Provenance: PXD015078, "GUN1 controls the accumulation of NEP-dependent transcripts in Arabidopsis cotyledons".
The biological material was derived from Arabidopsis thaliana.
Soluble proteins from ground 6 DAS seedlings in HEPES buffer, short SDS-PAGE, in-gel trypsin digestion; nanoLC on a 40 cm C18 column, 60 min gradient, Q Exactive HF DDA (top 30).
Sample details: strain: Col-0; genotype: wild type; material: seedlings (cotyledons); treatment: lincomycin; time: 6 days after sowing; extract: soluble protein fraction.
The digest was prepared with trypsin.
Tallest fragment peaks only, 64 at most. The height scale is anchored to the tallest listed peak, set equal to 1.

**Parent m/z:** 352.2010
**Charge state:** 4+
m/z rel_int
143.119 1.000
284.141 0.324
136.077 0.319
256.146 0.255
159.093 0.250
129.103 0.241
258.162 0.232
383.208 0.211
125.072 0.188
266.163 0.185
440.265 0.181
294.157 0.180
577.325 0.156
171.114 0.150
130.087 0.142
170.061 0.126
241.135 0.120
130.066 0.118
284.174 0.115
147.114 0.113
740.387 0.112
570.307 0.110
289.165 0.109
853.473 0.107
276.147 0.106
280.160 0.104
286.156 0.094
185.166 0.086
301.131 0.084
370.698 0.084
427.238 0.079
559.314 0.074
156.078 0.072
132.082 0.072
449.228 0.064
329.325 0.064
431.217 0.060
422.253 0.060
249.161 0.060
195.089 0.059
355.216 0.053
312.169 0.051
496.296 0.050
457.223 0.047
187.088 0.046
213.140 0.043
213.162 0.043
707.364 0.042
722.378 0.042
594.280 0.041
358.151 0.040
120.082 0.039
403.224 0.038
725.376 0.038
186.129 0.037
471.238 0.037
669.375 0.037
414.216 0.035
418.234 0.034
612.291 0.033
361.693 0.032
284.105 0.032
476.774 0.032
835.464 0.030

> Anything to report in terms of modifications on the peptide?
No modifications to list.

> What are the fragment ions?
147.114 (y1) | 284.174 (y2) | 440.265 (y4) | 577.325 (y5) | 289.165 (y5^2) | 740.387 (y6) | 370.698 (y6^2) | 853.473 (y7) | 427.238 (y7^2) | 476.774 (y8^2) | 171.114 (b2) | 129.103 (y1-18) | 130.087 (y1-17) | 266.163 (y2-18) | 422.253 (y4-18) | 143.119 (a2) | 185.166 (int VL-28) | 195.089 (int HG) | 213.162 (int VL) | 256.146 (int PW-28) | 258.162 (int WV-28) | 284.141 (int PW) | 286.156 (int WV) | 294.157 (int HGV) | 301.131 (int YH) | 358.151 (int YHG) | 383.208 (int PWV) | 414.216 (int LYH) | 431.217 (int HGVH) | 457.223 (int YHGV) | 471.238 (int LYHG) | 496.296 (int LPWV) | 136.077 (imm(Y)) | 159.093 (imm(W))

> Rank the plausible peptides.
{"GLPWVLYHGVHK": "near certain, 99%"}

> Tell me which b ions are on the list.
b2.

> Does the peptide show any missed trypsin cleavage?
Zero missed sites.

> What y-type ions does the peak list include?
y1, y2, y4, y5, y6, y7 and y8.